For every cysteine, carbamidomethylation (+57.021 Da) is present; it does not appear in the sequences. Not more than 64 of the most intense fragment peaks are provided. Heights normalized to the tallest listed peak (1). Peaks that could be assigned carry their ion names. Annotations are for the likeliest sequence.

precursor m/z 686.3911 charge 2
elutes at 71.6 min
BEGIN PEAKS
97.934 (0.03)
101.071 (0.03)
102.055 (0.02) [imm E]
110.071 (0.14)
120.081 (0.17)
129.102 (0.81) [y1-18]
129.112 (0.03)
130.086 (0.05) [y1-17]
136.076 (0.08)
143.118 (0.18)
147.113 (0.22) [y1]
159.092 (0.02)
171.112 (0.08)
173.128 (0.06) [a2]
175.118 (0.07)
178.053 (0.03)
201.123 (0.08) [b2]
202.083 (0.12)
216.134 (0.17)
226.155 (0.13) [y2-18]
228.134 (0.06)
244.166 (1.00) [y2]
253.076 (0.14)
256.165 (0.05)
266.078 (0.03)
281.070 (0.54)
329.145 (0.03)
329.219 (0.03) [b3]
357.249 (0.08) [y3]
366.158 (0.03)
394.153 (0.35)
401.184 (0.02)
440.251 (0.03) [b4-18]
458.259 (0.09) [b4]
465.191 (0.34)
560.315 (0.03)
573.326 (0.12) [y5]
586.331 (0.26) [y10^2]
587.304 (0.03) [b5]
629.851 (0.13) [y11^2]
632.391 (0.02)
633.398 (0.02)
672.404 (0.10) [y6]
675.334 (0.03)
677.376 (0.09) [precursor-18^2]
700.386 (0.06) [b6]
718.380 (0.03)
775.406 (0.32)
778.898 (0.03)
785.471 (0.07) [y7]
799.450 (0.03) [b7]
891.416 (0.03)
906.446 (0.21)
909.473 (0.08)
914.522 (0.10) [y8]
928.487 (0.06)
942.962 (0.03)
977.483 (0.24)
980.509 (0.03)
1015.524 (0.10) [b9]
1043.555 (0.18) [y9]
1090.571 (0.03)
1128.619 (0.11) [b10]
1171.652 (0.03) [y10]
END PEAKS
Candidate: LSKEELVSEIPK (prob. 0.99)
Theoretical neutral mass: 1370.7657 Da
Precursor error: +1.4 ppm
Cleavages seen: 10 of 11
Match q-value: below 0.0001
Protein match: D-3-phosphoglycerate dehydrogenase (NEMVEDRAFT_v1g170150, A7SFV8)
Species: Nematostella vectensis
Residues the ladder does not order: S8-E9

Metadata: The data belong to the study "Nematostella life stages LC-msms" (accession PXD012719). The origin of the sample is Nematostella vectensis. The peptides result from digestion with trypsin. The measurements used Q Exactive as the mass spectrometer and HCD for fragmentation.